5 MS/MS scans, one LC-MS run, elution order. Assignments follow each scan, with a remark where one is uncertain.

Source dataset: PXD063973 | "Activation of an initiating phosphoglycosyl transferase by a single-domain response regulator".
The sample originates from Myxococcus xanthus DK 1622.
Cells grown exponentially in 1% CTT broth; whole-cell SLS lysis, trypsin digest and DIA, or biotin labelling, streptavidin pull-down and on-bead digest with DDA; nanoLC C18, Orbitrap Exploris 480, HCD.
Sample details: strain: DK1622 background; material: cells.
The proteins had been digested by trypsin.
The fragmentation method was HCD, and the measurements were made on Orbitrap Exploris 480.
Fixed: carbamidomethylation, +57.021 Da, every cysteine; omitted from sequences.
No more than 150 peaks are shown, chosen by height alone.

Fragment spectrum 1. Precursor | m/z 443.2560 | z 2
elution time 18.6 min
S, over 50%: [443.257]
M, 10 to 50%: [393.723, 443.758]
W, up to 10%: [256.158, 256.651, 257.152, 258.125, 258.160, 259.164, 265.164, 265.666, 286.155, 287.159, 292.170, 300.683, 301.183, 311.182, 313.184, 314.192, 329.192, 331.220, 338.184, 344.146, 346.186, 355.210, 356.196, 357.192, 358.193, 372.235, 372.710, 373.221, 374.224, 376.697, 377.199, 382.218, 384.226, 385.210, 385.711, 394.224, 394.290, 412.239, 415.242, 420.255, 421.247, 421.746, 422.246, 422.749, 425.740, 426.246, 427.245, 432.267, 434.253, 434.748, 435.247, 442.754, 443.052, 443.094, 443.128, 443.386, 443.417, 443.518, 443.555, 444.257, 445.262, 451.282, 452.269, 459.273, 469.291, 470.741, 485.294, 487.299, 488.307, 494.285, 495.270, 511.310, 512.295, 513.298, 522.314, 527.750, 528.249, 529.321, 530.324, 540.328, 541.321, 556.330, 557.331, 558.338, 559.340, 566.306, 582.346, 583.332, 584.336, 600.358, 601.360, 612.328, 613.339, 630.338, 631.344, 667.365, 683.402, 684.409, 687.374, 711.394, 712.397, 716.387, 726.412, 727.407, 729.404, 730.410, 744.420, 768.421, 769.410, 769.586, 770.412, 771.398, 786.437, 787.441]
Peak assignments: 443.26 [p 2+]; 393.72 [y6 2+]; 286.16 [b2]; 600.36 [y5]; 529.32 [y4]; 583.33 [y5-NH3]; 258.16 [a2]; 265.16 [y4 2+]; 300.68 [y5 2+]; 512.30 [y4-NH3]; 394.22 [y6 2+ isotope]; 769.41 [y6-NH3]; 601.36 [y5 isotope]; 711.39 [b6]; 786.44 [y6]; 530.32 [y4 isotope]; 426.25 [internal-APTR]; 584.34 [y5-NH3 isotope]; 357.19 [b3]; 301.18 [y5 2+ isotope]; 385.21 [y6-NH3 2+]; 265.67 [y4 2+ isotope]; 287.16 [b2 isotope]; 513.30 [y4-NH3 isotope]; 258.13 [internal-WA]; 355.21 [internal-PTR]; 259.16 [a2 isotope]; 434.75 [p-NH3 2+]; 256.65 [y4-NH3 2+]; 770.41 [y6-NH3 isotope]; 582.35 [y5-H2O]; 434.25 [p-H2O 2+]; 787.44 [y6 isotope]; 712.40 [b6 isotope]; 511.31 [y4-H2O]; 385.71 [y6-NH3 2+ isotope]; 683.40 [a6]; 432.27 [y3]; 435.25 [p-NH3 2+ isotope]; 292.17 [y5-NH3 2+]; 358.19 [b3 isotope]; 427.25 [internal-APTR isotope]; 331.22 [y2]; 415.24 [y3-NH3]; 257.15 [y4-NH3 2+ isotope]; 684.41 [a6 isotope]; 768.42 [y6-H2O]; 256.16 [y4-H2O 2+]; 314.19 [y2-NH3]
Peptide call: VWAPTRR (99%)
Molecular formula: C40H64N14O9; Precursor error: -0.7 ppm; Share of listed intensity explained: 76%; Source protein: Propionyl-CoA carboxylase, alpha subunit (pccA, Q1DDA2); Observed mass: 884.497 Da; Cleavage: one end was not made by the enzyme

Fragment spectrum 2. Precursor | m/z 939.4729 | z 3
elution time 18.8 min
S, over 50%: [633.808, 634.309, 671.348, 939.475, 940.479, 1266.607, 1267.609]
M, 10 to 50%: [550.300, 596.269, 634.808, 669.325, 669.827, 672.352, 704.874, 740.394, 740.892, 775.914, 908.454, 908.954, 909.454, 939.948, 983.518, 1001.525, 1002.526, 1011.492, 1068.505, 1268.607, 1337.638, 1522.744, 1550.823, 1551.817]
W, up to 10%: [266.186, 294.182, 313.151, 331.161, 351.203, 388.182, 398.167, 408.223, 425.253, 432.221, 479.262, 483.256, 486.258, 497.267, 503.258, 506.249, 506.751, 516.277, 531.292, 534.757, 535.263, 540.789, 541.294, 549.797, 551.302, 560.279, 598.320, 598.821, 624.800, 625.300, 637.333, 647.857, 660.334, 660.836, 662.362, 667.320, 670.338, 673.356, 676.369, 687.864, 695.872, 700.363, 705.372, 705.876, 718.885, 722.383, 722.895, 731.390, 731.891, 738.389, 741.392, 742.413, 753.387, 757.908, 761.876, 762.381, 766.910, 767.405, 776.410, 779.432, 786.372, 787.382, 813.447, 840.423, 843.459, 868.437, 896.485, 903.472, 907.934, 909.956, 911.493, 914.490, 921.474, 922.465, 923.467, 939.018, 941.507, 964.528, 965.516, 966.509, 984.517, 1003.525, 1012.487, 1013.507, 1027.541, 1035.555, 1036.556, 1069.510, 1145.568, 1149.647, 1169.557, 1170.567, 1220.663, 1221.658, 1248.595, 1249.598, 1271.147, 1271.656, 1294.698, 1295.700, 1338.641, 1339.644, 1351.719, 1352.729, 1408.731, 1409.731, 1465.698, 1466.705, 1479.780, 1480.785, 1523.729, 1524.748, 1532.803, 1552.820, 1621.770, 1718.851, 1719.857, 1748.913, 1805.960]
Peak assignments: 1266.61 [y12]; 633.81 [y12 2+]; 939.48 [p 3+]; 1267.61 [y12 isotope]; 671.35 [y6]; 634.31 [y12 2+ isotope]; 1550.82 [b18]; 908.45 [y19 2+]; 1001.53 [b11]; 908.95 [y19 2+ isotope]; 1551.82 [b18 isotope]; 669.33 [y13 2+]; 1011.49 [y9]; 1268.61 [y12 2nd isotope]; 1002.53 [b11 isotope]; 983.52 [b11-H2O]; 1068.51 [y10]; 634.81 [y12 2+ 2nd isotope]; 669.83 [y13 2+ isotope]; 740.39 [b17 2+]; 672.35 [y6 isotope]; 775.91 [b18 2+]; 909.45 [y19 2+ 2nd isotope]; 1337.64 [y13]; 704.87 [b16 2+]; 596.27 [internal-PTGPQD]; 740.89 [b17 2+ isotope]; 1552.82 [b18 2nd isotope]; 914.49 [b10]; 1294.70 [b14]; 1479.78 [b17]; 1012.49 [y9 isotope]; 1169.56 [y11]; 786.37 [y7]; 1338.64 [y13 isotope]; 1069.51 [y10 isotope]; 776.41 [b18 2+ isotope]; 516.28 [b6]; 534.76 [y10 2+]; 625.30 [y12-NH3 2+]; 294.18 [internal-PPV]; 1480.79 [b17 isotope]; 506.25 [y9 2+]; 705.37 [b16 2+ isotope]; 624.80 [y12-H2O 2+]; 984.52 [b11-H2O isotope]; 1295.70 [b14 isotope]; 432.22 [y3]; 1465.70 [y15]; 503.26 [y4]; 313.15 [b4-H2O]; 731.39 [b17-H2O 2+]; 479.26 [internal-PPVGGA]; 506.75 [y9 2+ isotope]; 766.91 [b18-H2O 2+]; 813.45 [b9]; 1718.85 [y18]; 761.88 [y16 2+]; 1408.73 [b16]; 351.20 [internal-PPVG]; 1003.53 [b11 2nd isotope]; 1249.60 [y12-H2O isotope]; 388.18 [b5]; 598.32 [b13 2+]; 647.86 [b14 2+]; 1248.60 [y12-H2O]; 1409.73 [b16 isotope]; 1170.57 [y11 isotope]; 1351.72 [b15]; 331.16 [b4]; 676.37 [b15 2+]; 1719.86 [y18 isotope]; 408.22 [internal-PPVGG]; 731.89 [b17-H2O 2+ isotope]; 695.87 [b16-H2O 2+]; 486.26 [internal-PSLTS]; 535.26 [y10 2+ isotope]; 673.36 [y6 2nd isotope]; 909.96 [y19 2+ 3rd isotope]; 1466.71 [y15 isotope]; 1339.64 [y13 2nd isotope]; 1532.80 [b18-H2O]; 705.88 [b16 2+ 2nd isotope]; 762.38 [y16 2+ isotope]; 1352.73 [b15 isotope]; 598.82 [b13 2+ isotope]; 700.36 [b8]; 787.38 [y7 isotope]; 398.17 [internal-GPQD]; 896.49 [b10-H2O]; 1271.66 [b28 2+ isotope]; 541.29 [b12-H2O 2+ isotope]; 540.79 [b12-H2O 2+]; 1805.96 [b21]; 1271.15 [b28 2+]; 903.47 [b21 2+]; 741.39 [b17 2+ 2nd isotope]; 1748.91 [b20]; 549.80 [b12 2+]
Peptide call: ASTAGKPSLTSPPVGGAAPTGPQDPAARQE (99%)
Molecular formula: C119H194N36O43; Precursor error: -4.7 ppm; Share of listed intensity explained: 83%; Source protein: Uncharacterized protein (MXAN_7390, Q1CVS6); Observed mass: 2815.397 Da; Cleavage: one end was not made by the enzyme

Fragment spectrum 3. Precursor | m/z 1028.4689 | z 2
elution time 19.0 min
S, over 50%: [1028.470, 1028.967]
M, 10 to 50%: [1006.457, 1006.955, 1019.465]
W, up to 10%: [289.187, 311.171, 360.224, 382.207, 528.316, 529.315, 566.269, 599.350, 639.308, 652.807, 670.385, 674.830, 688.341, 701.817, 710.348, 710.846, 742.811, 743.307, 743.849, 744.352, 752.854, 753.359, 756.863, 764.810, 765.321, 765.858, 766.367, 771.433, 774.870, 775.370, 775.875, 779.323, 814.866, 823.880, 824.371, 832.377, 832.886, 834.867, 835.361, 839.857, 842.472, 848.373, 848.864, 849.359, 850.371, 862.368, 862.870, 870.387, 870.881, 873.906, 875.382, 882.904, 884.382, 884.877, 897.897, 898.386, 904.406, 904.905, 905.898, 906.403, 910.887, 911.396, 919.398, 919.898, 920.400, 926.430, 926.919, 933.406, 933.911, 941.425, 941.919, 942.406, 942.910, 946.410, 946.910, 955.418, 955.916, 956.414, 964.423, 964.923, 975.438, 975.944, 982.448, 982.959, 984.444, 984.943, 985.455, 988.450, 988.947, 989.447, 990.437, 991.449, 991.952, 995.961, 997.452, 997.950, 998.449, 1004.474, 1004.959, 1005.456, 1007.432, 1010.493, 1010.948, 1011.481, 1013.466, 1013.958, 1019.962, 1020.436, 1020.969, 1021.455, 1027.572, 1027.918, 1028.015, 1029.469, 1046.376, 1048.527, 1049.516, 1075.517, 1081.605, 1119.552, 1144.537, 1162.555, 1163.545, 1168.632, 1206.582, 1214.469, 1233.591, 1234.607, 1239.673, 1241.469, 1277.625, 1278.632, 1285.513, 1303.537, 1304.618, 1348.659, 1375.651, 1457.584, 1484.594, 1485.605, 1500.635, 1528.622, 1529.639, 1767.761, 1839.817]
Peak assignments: no ion series assigned
Peptide call: no reliable match
Observed mass: 2054.923 Da

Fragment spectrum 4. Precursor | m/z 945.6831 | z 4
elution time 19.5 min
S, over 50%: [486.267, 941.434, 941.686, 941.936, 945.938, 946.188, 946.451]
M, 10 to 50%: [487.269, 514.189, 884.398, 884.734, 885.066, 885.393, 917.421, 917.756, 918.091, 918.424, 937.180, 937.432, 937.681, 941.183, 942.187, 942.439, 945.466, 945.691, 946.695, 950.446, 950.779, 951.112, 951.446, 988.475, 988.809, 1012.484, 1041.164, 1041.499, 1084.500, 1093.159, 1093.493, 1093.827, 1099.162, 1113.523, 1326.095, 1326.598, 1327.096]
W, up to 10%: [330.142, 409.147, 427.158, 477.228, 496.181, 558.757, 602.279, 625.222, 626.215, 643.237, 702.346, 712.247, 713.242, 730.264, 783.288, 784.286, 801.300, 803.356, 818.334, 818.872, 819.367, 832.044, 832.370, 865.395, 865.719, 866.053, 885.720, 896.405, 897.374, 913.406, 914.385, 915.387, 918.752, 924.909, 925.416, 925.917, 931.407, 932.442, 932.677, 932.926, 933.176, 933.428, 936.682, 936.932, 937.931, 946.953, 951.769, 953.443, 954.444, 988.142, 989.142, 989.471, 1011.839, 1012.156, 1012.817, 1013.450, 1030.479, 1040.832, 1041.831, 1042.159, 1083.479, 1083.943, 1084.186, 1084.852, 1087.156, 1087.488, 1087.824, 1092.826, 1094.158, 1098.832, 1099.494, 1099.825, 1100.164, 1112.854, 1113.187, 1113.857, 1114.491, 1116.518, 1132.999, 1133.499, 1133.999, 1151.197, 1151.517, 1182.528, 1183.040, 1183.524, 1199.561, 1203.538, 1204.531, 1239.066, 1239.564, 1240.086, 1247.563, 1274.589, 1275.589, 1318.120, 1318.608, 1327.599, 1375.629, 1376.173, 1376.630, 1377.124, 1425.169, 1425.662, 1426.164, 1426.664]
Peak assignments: 941.69 [p-NH3 4+ isotope]; 486.27 [y5]; 941.43 [p-NH3 4+]; 941.94 [p-NH3 4+ 2nd isotope]; 945.94 [p 4+ isotope]; 946.19 [p 4+ 2nd isotope]; 942.19 [p-NH3 4+ 3rd isotope]; 884.73 [y27 3+ isotope]; 950.78 [y29 3+ isotope]; 941.18 [p-H2O 4+]; 951.11 [y29 3+ 2nd isotope]; 917.76 [y28 3+ isotope]; 885.07 [y27 3+ 2nd isotope]; 918.09 [y28 3+ 2nd isotope]; 884.40 [y27 3+]; 917.42 [y28 3+]; 487.27 [y5 isotope]; 950.45 [y29 3+]; 1041.16 [y32 3+ isotope]; 988.48 [y30 3+ isotope]; 1041.50 [y32 3+ 2nd isotope]; 951.45 [y29 3+ 3rd isotope]; 988.81 [y30 3+ 2nd isotope]; 1326.60 [y27 2+ isotope]; 945.69 [p 4+]; 885.39 [y27 3+ 3rd isotope]; 1327.10 [y27 2+ 2nd isotope]; 918.42 [y28 3+ 3rd isotope]; 1099.16 [b34 3+ isotope]; 1326.10 [y27 2+]; 514.19 [b6-NH3]; 1040.83 [y32 3+]; 1376.63 [y14 isotope]; 1099.49 [b34 3+ 2nd isotope]; 1041.83 [y32 3+ 3rd isotope]; 914.39 [b10-NH3]; 1375.63 [y14]; 427.16 [b5-NH3]; 953.44 [y10]; 989.14 [y30 3+ 3rd isotope]; 988.14 [y30 3+]; 1013.45 [b11-NH3]; 819.37 [y17 2+ isotope]; 1426.16 [y29 2+ 2nd isotope]; 818.87 [y17 2+]; 1425.66 [y29 2+ isotope]; 1203.54 [y12]; 1011.84 [y31 3+]; 801.30 [b9-NH3]; 702.35 [y7]; 1099.83 [b34 3+ 3rd isotope]; 954.44 [y10 isotope]; 925.42 [y19 2+ isotope]; 1426.66 [y29 2+ 3rd isotope]; 602.28 [y12 2+]; 931.41 [b10]; 1327.60 [y27 2+ 3rd isotope]; 1098.83 [b34 3+]; 730.26 [b8-NH3]; 924.91 [y19 2+]; 1274.59 [y13]; 643.24 [b7-NH3]; 1116.52 [y11]; 477.23 [y10 2+]; 865.40 [y26 3+]; 915.39 [b10-NH3 isotope]; 330.14 [b4]; 818.33 [b9]; 1425.17 [y29 2+]; 1030.48 [b11]; 913.41 [b10-H2O]; 1275.59 [y13 isotope]; 558.76 [y11 2+]; 925.92 [y19 2+ 2nd isotope]
Peptide call: QGGSNSESAIVVGTSEGNRTPN(+0.98)GGFTASYGGHTDPGNAK (90%)
Molecular formula: C155H239N49O62; Precursor error: -0.6 ppm; Share of listed intensity explained: 68%; Source protein: LysM domain protein (MXAN_0563, Q1DEU1); Observed mass: 3778.703 Da

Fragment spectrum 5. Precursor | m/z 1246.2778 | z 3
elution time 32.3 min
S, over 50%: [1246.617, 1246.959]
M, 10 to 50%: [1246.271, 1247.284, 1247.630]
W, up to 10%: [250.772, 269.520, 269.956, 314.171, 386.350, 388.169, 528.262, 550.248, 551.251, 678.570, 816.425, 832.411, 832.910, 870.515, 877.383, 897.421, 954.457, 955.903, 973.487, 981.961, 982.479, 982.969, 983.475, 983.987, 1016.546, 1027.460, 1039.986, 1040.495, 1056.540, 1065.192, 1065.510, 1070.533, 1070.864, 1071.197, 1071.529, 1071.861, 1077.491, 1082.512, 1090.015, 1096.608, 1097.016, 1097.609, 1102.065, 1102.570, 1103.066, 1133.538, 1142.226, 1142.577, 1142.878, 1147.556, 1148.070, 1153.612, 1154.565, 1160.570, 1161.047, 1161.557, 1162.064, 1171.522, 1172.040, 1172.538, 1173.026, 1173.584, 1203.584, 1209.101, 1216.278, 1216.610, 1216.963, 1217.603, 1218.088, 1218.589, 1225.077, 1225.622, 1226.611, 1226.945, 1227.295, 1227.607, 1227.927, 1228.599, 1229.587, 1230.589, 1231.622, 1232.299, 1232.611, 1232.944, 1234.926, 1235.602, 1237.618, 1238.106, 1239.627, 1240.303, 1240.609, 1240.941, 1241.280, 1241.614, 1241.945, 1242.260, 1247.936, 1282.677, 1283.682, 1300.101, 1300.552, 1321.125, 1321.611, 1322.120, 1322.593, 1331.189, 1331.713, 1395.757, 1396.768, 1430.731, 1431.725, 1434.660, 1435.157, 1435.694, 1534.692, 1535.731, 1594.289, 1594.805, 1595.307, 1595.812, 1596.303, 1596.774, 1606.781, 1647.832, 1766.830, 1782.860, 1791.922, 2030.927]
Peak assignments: 1246.27 [p 3+]; 1241.28 [p-NH3 3+ 2nd isotope]; 1240.94 [p-NH3 3+ isotope]; 1241.61 [p-NH3 3+ 3rd isotope]; 1096.61 [y10]; 1594.81 [y29 2+ isotope]; 550.25 [b5]; 1595.31 [y29 2+ 2nd isotope]; 1097.61 [y10 isotope]; 1594.29 [y29 2+]; 1240.61 [p-NH3 3+]; 1595.81 [y29 2+ 3rd isotope]; 1321.13 [b24 2+]; 1282.68 [y12]; 551.25 [b5 isotope]; 1395.76 [y13]; 314.17 [b3]; 1226.61 [y22 2+]; 1430.73 [y26 2+]; 1171.52 [b21 2+]; 1396.77 [y13 isotope]; 877.38 [b8]; 870.52 [y8]; 1283.68 [y12 isotope]; 897.42 [b17-H2O 2+]
Peptide call: AIEVDPTEAEAHRDAALCQLELGEPEAAAQLLQR with a sodium ion in place of a proton (+21.982 Da); the site is not settled (40%)
Observed mass: 3735.812 Da